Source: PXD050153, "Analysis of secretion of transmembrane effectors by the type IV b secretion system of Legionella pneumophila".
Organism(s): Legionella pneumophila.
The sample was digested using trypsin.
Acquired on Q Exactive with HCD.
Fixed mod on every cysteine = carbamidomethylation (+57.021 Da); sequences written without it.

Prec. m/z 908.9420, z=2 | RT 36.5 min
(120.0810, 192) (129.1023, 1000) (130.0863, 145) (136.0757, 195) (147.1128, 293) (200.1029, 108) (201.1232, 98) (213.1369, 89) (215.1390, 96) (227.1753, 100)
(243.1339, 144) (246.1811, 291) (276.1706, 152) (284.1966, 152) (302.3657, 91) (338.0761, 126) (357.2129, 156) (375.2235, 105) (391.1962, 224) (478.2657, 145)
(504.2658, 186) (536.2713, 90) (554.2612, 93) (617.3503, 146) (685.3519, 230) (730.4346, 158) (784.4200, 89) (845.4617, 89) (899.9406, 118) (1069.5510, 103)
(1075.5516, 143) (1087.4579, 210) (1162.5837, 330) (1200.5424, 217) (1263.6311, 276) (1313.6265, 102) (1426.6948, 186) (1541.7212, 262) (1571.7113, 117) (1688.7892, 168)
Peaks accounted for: 147.1128 = y1 +K, 246.1811 = y2 +V, 375.2235 = y3 +E, 504.2658 = y4 +E, 617.3503 = y5 +L, 730.4346 = y6 +I, 845.4617 = y7 +D, 1075.5516 = y9 +TE, 1162.5837 = y10 +S, 1263.6311 = y11 +T, 1426.6948 = y12 +Y, 1541.7212 = y13 +D, 1688.7892 = y14 +F, 276.1706 = b2 +KF, 391.1962 = b3 +D, 554.2612 = b4 +Y, 1087.4579 = b9, 1200.5424 = b10 +I, 1313.6265 = b11 +L, 1571.7113 = b13 +EE, 129.1023 = y1-H2O, 130.0863 = y1-NH3, 357.2129 = y3-H2O, 899.9406 = p-H2O++, 215.1390 = internal LE-CO, 227.1753 = internal IL, 243.1339 = internal LE, 120.0810 = Imm-F, 136.0757 = Imm-Y
Candidate: KFDYTSTEDILEEVK
How sure: probable, 90%
Modified residues: none
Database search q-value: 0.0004
Order taken from the database: T7-E8